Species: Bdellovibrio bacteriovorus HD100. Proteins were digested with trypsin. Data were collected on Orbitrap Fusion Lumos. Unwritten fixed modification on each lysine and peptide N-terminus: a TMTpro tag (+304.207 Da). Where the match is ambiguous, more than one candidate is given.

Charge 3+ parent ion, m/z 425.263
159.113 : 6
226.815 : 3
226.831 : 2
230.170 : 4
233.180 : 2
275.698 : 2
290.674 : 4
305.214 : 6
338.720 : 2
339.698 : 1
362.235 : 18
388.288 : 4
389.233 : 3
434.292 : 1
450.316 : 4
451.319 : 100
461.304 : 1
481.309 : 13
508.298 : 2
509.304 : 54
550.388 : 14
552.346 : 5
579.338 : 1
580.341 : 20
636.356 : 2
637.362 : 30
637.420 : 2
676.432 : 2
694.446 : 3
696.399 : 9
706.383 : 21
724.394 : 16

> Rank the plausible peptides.
GFAGSVK
Reliability: 0.99

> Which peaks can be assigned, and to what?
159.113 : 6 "n/a"
226.815 : 3 "n/a"
226.831 : 2 "n/a"
230.170 : 4 "n/a"
233.180 : 2 "n/a"
275.698 : 2 "y2++"
290.674 : 4 "n/a"
305.214 : 6 "cleaved tag"
338.720 : 2 "y4-H2O++"
339.698 : 1 "n/a"
362.235 : 18 "b1"
388.288 : 4 "n/a"
389.233 : 3 "n/a"
434.292 : 1 "y1-NH3"
450.316 : 4 "n/a"
451.319 : 100 "y1"
461.304 : 1 "n/a"
481.309 : 13 "a2"
508.298 : 2 "n/a"
509.304 : 54 "b2"
550.388 : 14 "y2"
552.346 : 5 "a3"
579.338 : 1 "n/a"
580.341 : 20 "b3"
636.356 : 2 "n/a"
637.362 : 30 "b4"
637.420 : 2 "y3"
676.432 : 2 "y4-H2O"
694.446 : 3 "y4"
696.399 : 9 "a5"
706.383 : 21 "b5-H2O"
724.394 : 16 "b5"

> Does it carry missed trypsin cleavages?
It has none.

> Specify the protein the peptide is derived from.
Large ribosomal subunit protein uL3 (rplC, Q6MJ15), residues 132 to 138.